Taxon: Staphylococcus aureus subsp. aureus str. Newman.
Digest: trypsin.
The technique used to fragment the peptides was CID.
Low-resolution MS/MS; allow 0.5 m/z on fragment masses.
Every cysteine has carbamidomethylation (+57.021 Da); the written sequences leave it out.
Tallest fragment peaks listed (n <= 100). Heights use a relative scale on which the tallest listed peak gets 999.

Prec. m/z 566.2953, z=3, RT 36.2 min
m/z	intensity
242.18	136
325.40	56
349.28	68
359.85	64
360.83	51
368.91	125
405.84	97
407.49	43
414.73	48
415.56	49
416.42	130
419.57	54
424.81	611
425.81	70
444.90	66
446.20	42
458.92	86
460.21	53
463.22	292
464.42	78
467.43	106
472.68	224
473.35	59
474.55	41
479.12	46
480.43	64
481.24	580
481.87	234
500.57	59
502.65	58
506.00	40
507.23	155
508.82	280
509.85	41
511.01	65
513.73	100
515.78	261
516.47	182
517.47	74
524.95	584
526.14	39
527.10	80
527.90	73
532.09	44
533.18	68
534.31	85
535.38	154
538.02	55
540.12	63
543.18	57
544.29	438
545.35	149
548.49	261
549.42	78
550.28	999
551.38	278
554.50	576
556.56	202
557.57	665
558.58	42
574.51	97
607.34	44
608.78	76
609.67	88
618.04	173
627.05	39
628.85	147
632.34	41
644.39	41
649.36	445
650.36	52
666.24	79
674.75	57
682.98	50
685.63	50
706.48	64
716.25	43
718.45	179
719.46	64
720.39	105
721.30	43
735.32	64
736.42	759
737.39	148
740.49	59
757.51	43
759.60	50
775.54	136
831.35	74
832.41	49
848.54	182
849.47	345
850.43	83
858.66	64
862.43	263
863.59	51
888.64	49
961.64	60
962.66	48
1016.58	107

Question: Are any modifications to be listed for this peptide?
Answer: No modification to report.

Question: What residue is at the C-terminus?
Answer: Arginine (R)

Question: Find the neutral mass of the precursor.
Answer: 1695.864 Da; that is (m/z − 1.00728) times 3.

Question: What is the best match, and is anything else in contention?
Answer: QNHVQLQISVSNSSR
Probability: 0.99
Alternative assignments: -

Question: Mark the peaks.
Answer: 349.28 y3, 368.91 y7^2, 424.81 b7^2, 446.20 y4-NH3, 463.22 y4, 481.24 b8^2, 515.78 b9-H2O^2, 524.95 b9^2, 550.28 y5, 551.38 y5 M+1, 574.51 b10^2, 607.34 b5, 618.04 b11^2, 632.34 y6-NH3, 649.36 y6, 718.45 b13^2, 720.39 b6, 721.30 b6 M+1, 736.42 y7, 737.39 y7 M+1, 848.54 b7, 849.47 y8, 850.43 y8 M+1, 961.64 b8

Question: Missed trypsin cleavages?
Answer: It has none.

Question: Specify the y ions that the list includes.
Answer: y3, y4, y5, y6, y7 and y8.